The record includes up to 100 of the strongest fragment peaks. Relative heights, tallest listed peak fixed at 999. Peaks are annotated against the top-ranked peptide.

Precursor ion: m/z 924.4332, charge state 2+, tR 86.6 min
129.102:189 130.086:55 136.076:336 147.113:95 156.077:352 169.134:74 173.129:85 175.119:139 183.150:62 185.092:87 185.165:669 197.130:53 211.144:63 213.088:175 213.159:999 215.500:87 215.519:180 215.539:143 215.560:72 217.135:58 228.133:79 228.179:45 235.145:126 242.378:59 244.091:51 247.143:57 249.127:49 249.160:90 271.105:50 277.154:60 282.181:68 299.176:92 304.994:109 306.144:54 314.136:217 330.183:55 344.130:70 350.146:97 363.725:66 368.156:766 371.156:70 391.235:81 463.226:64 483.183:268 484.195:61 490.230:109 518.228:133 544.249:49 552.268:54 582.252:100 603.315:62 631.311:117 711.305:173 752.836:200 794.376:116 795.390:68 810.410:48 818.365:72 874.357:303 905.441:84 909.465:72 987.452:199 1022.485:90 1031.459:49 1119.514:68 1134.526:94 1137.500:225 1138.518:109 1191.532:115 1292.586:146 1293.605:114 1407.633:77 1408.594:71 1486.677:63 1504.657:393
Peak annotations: 156.077 (y1 +H), 271.105 (y2 +D), 368.156 (y3 +P), 483.183 (y4 +D), 582.252 (y5 +V), 711.305 (y6 +E), 874.357 (y7 +Y), 987.452 (y8 +L), 1134.526 (y9 +F), 1191.532 (y10 +G), 1292.586 (y11 +T), 1407.633 (y12 +N(+0.98)), 1504.657 (y13 +P), 752.836 (y13++), 818.365 (y14++ +M), 213.159 (b2 +VL), 350.146 (y3-H2O), 1486.677 (y13-H2O), 185.165 (a2), 185.092 (int. PN(+0.98)-CO), 213.088 (int. PN(+0.98)), 249.160 (int. LY-CO), 277.154 (int. LY), 306.144 (int. TGF), 314.136 (int. PN(+0.98)T), 344.130 (int. MPN(+0.98)), 371.156 (int. PN(+0.98)TG), 518.228 (int. PN(+0.98)TGF), 631.311 (int. PN(+0.98)TGFL), 136.076 (Imm-Y)
Best match: VLMPN(+0.98)TGFLYEVDPDH
Confidence: near certain
Theoretical neutral mass: 1846.8448 Da
Precursor mass error: +3.8 ppm
Explained intensity: 63%
Bond coverage: 14 of 15
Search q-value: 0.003
Order taken from the database: V1-L2

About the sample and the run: The sample was digested using trypsin. Which instrument and fragmentation? Q Exactive HF-X and HCD.